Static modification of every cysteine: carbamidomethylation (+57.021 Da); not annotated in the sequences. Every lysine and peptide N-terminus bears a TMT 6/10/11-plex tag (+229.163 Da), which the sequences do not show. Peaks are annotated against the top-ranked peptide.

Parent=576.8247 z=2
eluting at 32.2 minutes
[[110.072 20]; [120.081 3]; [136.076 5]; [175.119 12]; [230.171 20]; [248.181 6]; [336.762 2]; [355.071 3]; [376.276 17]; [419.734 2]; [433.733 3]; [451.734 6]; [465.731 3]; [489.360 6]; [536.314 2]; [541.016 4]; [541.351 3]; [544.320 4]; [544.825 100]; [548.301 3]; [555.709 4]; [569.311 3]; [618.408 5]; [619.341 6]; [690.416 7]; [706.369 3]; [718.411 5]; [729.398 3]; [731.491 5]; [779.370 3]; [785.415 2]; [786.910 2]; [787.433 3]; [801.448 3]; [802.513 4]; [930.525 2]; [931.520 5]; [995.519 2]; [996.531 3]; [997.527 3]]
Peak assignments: [(175.119, "y1"), (433.733, "y7^2+"), (548.301, "b3"), (619.341, "b4"), (718.411, "b5"), (801.448, "b6-64"), (690.416, "a5"), (544.825, "p-64^2+"), (120.081, "imm. F"), (230.171, "intact tag")]
Likeliest peptide: GFNAVM[Oxidation]IR
P(correct): 90%
Formula: C48[13C]4H86N13[15N]O13S
Error: +2.1 ppm
Share of listed intensity explained: 54%
Bonds covered: 5 of 7
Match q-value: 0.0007
Taxon: Rattus norvegicus
Neutral mass: 1151.635 Da
Stretches of unproven order: F2-N3, M6-I7

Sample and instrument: The sample under study is from Rattus norvegicus. Sample details: material: adenohypophysis; multiplexed conditions: negative control and GnRH (gonadorelin) treated. The peptides result from digestion with trypsin. Instrument used: Q Exactive HF. Fragmentation used: HCD.